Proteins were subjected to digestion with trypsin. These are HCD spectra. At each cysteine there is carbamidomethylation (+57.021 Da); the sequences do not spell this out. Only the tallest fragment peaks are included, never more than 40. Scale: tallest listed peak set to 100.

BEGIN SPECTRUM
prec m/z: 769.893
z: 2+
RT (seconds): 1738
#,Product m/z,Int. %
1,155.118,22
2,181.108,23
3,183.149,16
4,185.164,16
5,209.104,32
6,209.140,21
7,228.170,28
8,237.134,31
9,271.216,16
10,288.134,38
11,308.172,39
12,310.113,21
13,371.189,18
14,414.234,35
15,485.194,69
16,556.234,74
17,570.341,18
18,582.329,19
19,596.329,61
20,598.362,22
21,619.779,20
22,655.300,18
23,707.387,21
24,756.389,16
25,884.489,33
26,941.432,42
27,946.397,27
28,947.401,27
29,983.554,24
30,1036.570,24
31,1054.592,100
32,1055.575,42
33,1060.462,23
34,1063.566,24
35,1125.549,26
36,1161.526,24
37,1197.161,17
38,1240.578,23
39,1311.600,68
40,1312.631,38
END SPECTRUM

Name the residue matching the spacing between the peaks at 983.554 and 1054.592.
Peak-to-peak difference 71.038; matches alanine (A), residue mass 71.037.

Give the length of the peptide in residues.
15 residues.

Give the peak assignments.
{"485.194": "y4", "556.234": "y5", "655.300": "y6", "941.432": "y9", "1125.549": "y11", "1240.578": "y12", "1311.600": "y13", "228.170": "b2", "414.234": "b4", "598.362": "b6", "884.489": "b9", "983.554": "b10", "1054.592": "b11", "596.329": "b12++", "1036.570": "b11-H2O", "271.216": "a3", "181.108": "int. AH-CO", "209.104": "int. AH", "209.140": "int. HV-CO", "237.134": "int. HV", "308.172": "int. VAH", "371.189": "int. ADAL"}

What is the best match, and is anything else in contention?
KVADALTNAVAHVDD
P(correct): 99%
Also possible: none found